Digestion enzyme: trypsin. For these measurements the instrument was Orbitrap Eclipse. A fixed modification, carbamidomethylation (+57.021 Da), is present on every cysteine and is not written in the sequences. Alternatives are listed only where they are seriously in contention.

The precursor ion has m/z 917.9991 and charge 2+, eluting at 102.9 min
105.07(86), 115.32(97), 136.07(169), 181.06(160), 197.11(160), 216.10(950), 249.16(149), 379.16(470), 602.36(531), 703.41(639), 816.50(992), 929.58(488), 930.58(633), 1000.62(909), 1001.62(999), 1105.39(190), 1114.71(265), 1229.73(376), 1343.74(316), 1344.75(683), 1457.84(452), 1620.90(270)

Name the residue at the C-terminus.
R (arginine).

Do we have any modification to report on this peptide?
The answer is no.

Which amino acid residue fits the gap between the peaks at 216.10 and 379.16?
The observed gap, 163.06, agrees with the residue mass of tyrosine (Y), 163.06.

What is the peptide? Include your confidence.
1) SQYLDDIAILTGGTVIR	0.99

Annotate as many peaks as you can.
imm Y at 136.07; b2 at 216.10; b3 at 379.16; y6 at 602.36; y7 at 703.41; y8 at 816.50; y9 at 929.58; y10 at 1000.62; y10 isotope at 1001.62; y13 at 1343.74

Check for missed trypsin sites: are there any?
No, none.